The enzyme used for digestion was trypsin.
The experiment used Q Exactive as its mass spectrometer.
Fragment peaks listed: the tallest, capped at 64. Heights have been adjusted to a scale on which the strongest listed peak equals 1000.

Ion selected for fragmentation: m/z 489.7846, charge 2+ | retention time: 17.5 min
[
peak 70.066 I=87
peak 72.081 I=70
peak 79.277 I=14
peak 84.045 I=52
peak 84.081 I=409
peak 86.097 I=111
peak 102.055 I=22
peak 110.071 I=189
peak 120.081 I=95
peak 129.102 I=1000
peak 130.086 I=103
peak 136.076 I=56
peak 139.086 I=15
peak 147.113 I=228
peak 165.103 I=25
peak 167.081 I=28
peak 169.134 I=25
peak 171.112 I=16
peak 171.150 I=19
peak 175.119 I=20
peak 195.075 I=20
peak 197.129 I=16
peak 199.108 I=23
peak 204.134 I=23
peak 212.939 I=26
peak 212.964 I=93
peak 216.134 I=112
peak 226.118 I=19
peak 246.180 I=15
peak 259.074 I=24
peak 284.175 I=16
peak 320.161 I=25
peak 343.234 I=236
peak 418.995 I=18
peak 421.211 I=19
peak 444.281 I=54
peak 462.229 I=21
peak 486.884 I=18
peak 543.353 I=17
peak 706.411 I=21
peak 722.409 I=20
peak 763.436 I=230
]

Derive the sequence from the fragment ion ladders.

With a charge of 2+, the precursor at m/z 489.7846 amounts to 977.555 Da as a neutral molecule.

y ladder, read from the C-terminal end, beginning with water plus a proton (19.018):
y1 147.113: +128.095 = K
y2 246.180: +99.067 = V
y3 343.234: +97.054 = P
y4 444.281: +101.047 = T
y5 543.353: +99.072 = V
y6 706.411: +163.058 = Y
y7 763.436: +57.025 = G
MH+ minus the last y ion: 215.13 = a gap, perhaps K + S

Putting the steps together: [215.13]GYVTPVK. This is not a full sequence.

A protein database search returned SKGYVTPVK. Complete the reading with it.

SK accounts for the 215.13 gap (calc. 215.127).
Peptide mass: 977.555 Da (calculated).

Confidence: confident
Fragment assignments:
mz,ion
129.102,y1-H2O
84.081,imm(K-NH3)
343.234,y3
763.436,y7
147.113,y1
216.134,b2
130.086,y1-NH3
70.066,imm(P)
72.081,imm(V)
136.076,imm(Y)
444.281,y4
320.161,internal GYV
199.108,b2-NH3
706.411,y6
421.211,internal GYVT
543.353,y5
246.180,y2